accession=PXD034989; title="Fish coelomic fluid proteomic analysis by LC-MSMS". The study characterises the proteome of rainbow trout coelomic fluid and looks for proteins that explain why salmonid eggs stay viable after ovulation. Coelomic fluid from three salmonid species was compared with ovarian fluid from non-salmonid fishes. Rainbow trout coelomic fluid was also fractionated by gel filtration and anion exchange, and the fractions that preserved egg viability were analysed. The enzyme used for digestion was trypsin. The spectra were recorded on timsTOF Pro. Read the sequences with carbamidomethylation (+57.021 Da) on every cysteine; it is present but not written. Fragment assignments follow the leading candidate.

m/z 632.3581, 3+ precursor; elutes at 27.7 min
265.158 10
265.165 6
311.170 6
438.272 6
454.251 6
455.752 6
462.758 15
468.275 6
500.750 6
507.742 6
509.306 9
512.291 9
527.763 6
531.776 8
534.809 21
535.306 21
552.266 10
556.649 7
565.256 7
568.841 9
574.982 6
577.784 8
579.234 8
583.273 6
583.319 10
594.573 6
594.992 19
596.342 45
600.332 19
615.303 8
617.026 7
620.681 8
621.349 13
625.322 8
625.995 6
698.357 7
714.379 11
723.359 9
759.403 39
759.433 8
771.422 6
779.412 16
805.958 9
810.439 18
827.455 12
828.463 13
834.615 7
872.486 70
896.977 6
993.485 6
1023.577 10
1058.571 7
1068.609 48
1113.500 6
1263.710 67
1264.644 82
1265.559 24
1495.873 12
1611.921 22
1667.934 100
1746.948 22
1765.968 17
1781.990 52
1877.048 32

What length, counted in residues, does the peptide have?
The peptide is 17 residues long.

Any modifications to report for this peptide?
Modifications to report: none.

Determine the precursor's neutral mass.
1894.052 Da, the result of (m/z minus 1.00728) times 3.

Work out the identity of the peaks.
- 1667.934: y15
- 872.486: y7
- 1781.990: y16
- 1068.609: y9
- 596.342: y5
- 759.403: y6
- 535.306: y9++ M+1
- 534.809: y9++
- 810.439: b8-NH3
- 462.758: b9++
- 827.455: b8
- 1495.873: y13
- 1023.577: b10
- 512.291: b10++
- 805.958: y14++
- 509.306: y4
- 568.841: b11++
- 556.649: y15+++
- 454.251: b9-NH3++
- 438.272: y3
- 583.273: b6-NH3

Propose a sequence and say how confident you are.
{"LNGDTVKVPVLYSAKYK": "confident, 99%"}